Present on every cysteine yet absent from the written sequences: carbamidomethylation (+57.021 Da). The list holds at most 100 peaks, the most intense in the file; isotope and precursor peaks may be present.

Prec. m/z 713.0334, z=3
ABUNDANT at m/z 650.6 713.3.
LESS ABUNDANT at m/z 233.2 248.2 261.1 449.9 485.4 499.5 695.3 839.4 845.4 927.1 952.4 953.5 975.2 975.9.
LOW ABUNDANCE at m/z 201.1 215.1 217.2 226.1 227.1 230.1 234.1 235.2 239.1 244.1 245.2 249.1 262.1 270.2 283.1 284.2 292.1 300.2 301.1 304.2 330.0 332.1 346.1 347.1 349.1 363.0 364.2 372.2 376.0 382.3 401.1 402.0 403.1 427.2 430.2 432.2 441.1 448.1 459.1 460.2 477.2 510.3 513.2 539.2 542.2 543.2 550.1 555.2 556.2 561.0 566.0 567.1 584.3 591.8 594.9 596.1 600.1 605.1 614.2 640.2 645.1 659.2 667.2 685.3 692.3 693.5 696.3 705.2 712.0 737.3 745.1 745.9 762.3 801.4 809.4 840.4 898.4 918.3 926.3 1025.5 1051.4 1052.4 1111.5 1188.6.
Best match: TSPYAQTVTHVIFSEIDTK
Confidence: 99%
Other contenders: none close
PTMs: none | Formula: C96H149N23O32 | Precursor error: +2.1 ppm | Explained intensity: 26% | Bond coverage: 12 of 18 | From protein: HTH-type transcriptional regulator LrpC (lrpC, P96582) | Position in protein: 122-140 | Protein's organism: Bacillus subtilis | Neutral mass: 2136.078 Da
Peaks accounted for: 230.1 y2-H2O+, 248.2 y2+, 346.1 y3-NH3+, 594.9 y10++, 605.1 y5+, 650.6 y17+++, 692.3 y6+, 695.3 y12++, 745.9 y13++, 809.4 y14++, 839.4 y7+, 840.4 y7+ isotope, 845.4 y15++, 952.4 y8+, 975.2 y17++, 1051.4 y9+, 1188.6 y10+

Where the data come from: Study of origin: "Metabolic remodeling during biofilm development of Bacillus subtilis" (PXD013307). Species: Bacillus subtilis subsp. subtilis NCIB 3610 = ATCC 6051 = DSM 10. Experimental condition: strain: NCIB 3610; material: pellicle biofilm cells; time: 32 h. Enzyme: trypsin. Fragmented using HCD. Fragment masses are of low resolution, good to about 0.5 m/z.